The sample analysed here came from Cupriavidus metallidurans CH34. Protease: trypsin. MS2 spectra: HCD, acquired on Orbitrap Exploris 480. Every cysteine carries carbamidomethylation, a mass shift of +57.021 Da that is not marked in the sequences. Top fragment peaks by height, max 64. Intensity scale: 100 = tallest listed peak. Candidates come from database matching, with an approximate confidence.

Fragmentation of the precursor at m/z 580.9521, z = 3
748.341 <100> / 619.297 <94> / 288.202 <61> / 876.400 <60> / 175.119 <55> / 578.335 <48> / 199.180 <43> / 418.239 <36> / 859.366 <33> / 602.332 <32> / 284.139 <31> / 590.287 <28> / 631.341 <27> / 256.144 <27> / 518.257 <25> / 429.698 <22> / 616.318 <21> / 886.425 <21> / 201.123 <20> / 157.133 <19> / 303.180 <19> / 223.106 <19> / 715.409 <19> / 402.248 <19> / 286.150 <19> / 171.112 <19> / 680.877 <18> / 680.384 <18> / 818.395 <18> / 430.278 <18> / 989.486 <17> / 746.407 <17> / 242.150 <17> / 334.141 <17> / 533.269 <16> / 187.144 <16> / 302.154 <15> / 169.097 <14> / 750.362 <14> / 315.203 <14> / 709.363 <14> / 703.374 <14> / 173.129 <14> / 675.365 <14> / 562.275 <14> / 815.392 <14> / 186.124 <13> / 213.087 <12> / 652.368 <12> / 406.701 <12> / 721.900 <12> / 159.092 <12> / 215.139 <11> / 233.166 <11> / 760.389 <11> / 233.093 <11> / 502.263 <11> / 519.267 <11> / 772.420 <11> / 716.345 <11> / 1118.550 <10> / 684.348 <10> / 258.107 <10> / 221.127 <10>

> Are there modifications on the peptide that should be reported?
No, nothing to report.

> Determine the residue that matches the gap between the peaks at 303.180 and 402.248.
That is a gap of 99.068, so it matches valine (V) (residue mass 99.068).

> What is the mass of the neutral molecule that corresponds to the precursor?
In daltons, 1739.834, from (m/z − 1.00728) × 3.

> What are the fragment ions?
175.119 y1, 303.180 y2, 402.248 y3, 562.275 y4, 619.297 y5, 748.341 y6, 876.400 y7, 989.486 y8, 286.150 y2-NH3, 859.366 y7-NH3, 429.698 y7-H2O++, 233.093 b2-H2O, 334.141 b3-H2O, 223.106 a2, 302.154 internal MGL

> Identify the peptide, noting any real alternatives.
YSTVMGLLQEGCVQR
Match probability: 99%